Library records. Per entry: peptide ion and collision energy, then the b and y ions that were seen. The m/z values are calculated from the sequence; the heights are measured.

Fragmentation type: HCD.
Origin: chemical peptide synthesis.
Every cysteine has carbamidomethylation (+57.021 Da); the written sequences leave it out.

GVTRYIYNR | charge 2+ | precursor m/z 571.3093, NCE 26
[157.097] 19 [b2],
[175.119] 84 [y1],
[452.225] 26 [y3],
[565.309] 30 [y4],
[690.393] 58 [b6],
[728.373] 62 [y5],
[853.457] 49 [b7],
[967.500] 100 [b8],
[985.521] 41 [y7]

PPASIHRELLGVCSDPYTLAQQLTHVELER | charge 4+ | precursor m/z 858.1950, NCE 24
[175.119] 26 [y1],
[304.162] 8 [y2],
[391.711] 13 [y6^2],
[417.246] 16 [y3],
[442.235] 9 [y7^2],
[546.288] 19 [y4],
[557.822] 27 [b10^2],
[562.807] 8 [y9^2],
[599.988] 7 [y15^3],
[626.836] 7 [y10^2],
[635.867] 27 [b12^2],
[645.357] 13 [y5],
[662.354] 15 [y11^2],
[715.882] 21 [b13^2],
[718.896] 8 [y12^2],
[726.705] 11 [b20^3],
[759.398] 12 [b14^2],
[769.420] 24 [y13^2],
[782.416] 30 [y6],
[812.078] 21 [b22^3],
[816.912] 100 [b15^2],
[883.455] 38 [b24^3],
[883.463] 38 [y7],
[899.478] 71 [y15^2],
[996.547] 23 [y8],
[1000.508] 13 [y17^2],
[1005.178] 17 [b27^3],
[1054.036] 12 [b19^2],
[1080.523] 26 [y18^2],
[1089.554] 22 [b20^2],
[1111.573] 17 [y29^3],
[1124.606] 15 [y9],
[1153.583] 42 [b21^2],
[1158.568] 14 [y20^2]

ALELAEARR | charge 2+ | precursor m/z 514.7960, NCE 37
[175.119] 82 [y1],
[185.128] 100 [b2],
[266.154] 3 [y4^2],
[301.672] 7 [y5^2],
[314.171] 51 [b3],
[331.220] 2 [y2],
[358.214] 66 [y6^2],
[402.257] 17 [y3],
[422.735] 32 [y7^2],
[427.255] 7 [b4],
[479.277] 34 [y8^2],
[498.292] 3 [b5],
[531.300] 13 [y4],
[602.337] 33 [y5],
[627.335] 2 [b6],
[715.421] 30 [y6],
[844.464] 22 [y7],
[854.473] 14 [b8]

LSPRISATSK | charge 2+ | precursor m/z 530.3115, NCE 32
[147.113] 61 [y1],
[201.123] 35 [b2],
[234.145] 79 [y2],
[335.193] 19 [y3],
[363.219] 1 [b7^2],
[406.230] 7 [y4],
[413.743] 2 [b8^2],
[430.253] 100 [y8^2],
[454.277] 10 [b4],
[457.259] 2 [b9^2],
[473.769] 49 [y9^2],
[493.262] 7 [y5],
[567.361] 5 [b5],
[606.346] 8 [y6],
[654.393] 9 [b6],
[725.430] 33 [b7],
[762.447] 2 [y7],
[826.478] 66 [b8],
[859.500] 62 [y8],
[913.510] 56 [b9],
[946.532] 15 [y9]

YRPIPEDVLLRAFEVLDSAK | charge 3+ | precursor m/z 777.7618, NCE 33
[147.113] 58 [y1],
[218.150] 28 [y2],
[305.182] 72 [y3],
[320.172] 40 [b2],
[420.209] 18 [y4],
[485.753] 6 [b8^2],
[530.309] 5 [b4],
[533.293] 13 [y5],
[542.295] 4 [b9^2],
[632.361] 9 [y6],
[676.888] 13 [b11^2],
[712.406] 6 [b12^2],
[730.927] 67 [y13^2],
[756.404] 9 [b6],
[761.404] 4 [y7],
[785.941] 9 [b13^2],
[788.441] 11 [y14^2],
[850.462] 50 [b14^2],
[871.431] 54 [b7],
[899.996] 53 [b15^2],
[901.488] 32 [y16^2],
[956.538] 29 [b16^2],
[970.499] 8 [b8],
[979.509] 9 [y9],
[1006.557] 50 [y18^2],
[1014.052] 100 [b17^2],
[1057.568] 35 [b18^2],
[1083.583] 6 [b9],
[1093.086] 40 [b19^2]

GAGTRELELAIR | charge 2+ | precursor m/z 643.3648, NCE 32
[129.066] 8 [b2],
[175.119] 100 [y1],
[186.087] 5 [b3],
[287.135] 6 [b4],
[288.203] 10 [y2],
[359.240] 11 [y3],
[407.706] 5 [b8^2],
[472.324] 57 [y4],
[499.767] 9 [b10^2],
[550.825] 3 [y9^2],
[572.279] 9 [b6],
[579.336] 5 [y10^2],
[601.367] 21 [y5],
[685.363] 3 [b7],
[714.451] 15 [y6],
[814.405] 46 [b8],
[927.489] 20 [b9],
[998.527] 54 [b10],
[1111.611] 31 [b11]

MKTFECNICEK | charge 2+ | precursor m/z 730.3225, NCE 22
[147.113] 10 [y1],
[260.143] 54 [b2],
[276.155] 8 [y2],
[361.190] 14 [b3],
[436.186] 21 [y3],
[508.259] 5 [b4],
[600.755] 4 [y9^2],
[637.301] 16 [b5],
[657.270] 3 [b10^2],
[663.313] 9 [y5],
[664.802] 25 [y10^2],
[823.344] 28 [y6],
[952.386] 24 [y7],
[1024.459] 10 [b8],
[1099.455] 32 [y8],
[1184.490] 9 [b9],
[1200.502] 100 [y9],
[1313.532] 13 [b10],
[1328.597] 4 [y10]

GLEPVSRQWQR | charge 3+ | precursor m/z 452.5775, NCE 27
[171.113] 12 [b2],
[175.119] 2 [y1],
[300.155] 2 [b3],
[303.178] 1 [y2],
[387.212] 1 [y5^2],
[430.728] 11 [y6^2],
[480.262] 5 [y7^2],
[489.257] 1 [y3],
[528.789] 100 [y8^2],
[593.310] 43 [y9^2],
[617.315] 1 [y4]